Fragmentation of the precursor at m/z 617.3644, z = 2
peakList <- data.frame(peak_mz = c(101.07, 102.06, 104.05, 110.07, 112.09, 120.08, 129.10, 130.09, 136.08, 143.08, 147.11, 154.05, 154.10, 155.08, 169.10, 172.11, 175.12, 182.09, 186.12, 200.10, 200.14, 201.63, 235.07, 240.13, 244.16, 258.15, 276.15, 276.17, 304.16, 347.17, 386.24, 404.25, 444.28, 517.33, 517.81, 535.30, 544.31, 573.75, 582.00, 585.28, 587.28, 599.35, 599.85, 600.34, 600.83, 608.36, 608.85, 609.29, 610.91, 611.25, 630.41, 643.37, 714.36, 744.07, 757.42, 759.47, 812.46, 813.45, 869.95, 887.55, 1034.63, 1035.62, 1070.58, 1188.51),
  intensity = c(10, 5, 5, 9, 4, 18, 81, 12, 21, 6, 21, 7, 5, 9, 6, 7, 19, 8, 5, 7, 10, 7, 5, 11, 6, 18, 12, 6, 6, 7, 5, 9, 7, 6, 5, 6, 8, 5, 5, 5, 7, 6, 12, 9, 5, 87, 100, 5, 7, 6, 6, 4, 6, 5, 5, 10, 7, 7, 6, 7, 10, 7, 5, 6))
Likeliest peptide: QAFKELLKEK
Match confidence: 0.99
Competing matches: none found
Formula: C57H96N14O16 | Calculated mass: 1232.7129 Da | Mass error: +1.1 ppm | Species: Homo sapiens | Measured neutral mass: 1232.714 Da | Order taken from the database: Q1-A2
Peak labels: 147.11 [y1], 276.15 [y2], 404.25 [y3], 517.33 [y4], 630.41 [y5], 759.47 [y6], 887.55 [y7], 444.28 [y7^2], 1034.63 [y8], 517.81 [y8^2], 200.10 [b2], 347.17 [b3], 544.31 [b9^2], 129.10 [y1-H2O], 130.09 [y1-NH3], 258.15 [y2-H2O], 386.24 [y3-H2O], 182.09 [b2-H2O], 587.28 [b5-NH3], 812.46 [b7-H2O], 813.45 [b7-NH3], 1070.58 [b9-NH3], 535.30 [b9-H2O^2], 101.07 [a1], 172.11 [a2], 608.36 [prec-H2O^2], 608.85 [prec-NH3^2], 276.17 [internal-FK], 102.06 [imm E], 120.08 [imm F]

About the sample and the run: Taxon: Homo sapiens. Experimental condition: strain: K562; material: nuclear fraction; extract: total protein; method: nanoLC-MS/MS Q Exactive Plus, data-dependent; fraction: unfractionated. Digestion enzyme: trypsin. Fragmentation by HCD.